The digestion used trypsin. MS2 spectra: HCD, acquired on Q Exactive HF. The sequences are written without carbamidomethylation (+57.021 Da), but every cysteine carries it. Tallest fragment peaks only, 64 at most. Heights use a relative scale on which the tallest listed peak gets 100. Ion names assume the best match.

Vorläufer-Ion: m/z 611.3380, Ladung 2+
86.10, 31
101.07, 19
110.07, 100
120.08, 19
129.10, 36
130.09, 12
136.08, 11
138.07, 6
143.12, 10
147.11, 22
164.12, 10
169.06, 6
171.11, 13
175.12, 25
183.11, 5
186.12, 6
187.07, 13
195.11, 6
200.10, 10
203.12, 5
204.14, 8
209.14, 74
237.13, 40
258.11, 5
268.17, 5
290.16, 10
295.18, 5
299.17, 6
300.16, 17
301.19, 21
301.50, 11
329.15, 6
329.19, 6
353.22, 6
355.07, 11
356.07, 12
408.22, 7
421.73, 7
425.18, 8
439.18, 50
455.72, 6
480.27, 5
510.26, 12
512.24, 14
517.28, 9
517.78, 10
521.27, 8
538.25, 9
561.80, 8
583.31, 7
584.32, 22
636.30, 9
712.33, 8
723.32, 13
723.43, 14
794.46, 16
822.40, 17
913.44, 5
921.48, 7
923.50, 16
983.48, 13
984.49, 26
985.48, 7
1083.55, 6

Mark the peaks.
immonium H at 110.07, immonium L/I at 86.10, y1 at 175.12, immonium Q at 101.07, y7 at 794.46, y8 at 923.50, y6 at 723.43, b2 at 171.11, a2 at 143.12, y9-17^2 at 517.78, y9-18^2 at 517.28, y10^2 at 561.80, int. AQE at 329.15, b3 at 299.17

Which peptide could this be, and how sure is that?
VAQEALHNALR (98%)

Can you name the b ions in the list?
b2 and b3.

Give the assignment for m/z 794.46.
Peak m/z 794.46 -> y7: the last 7 residues (ALHNALR), charge 1+.

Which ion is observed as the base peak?
At m/z 110.07 the ion is immonium H, which denotes the immonium ion of histidine.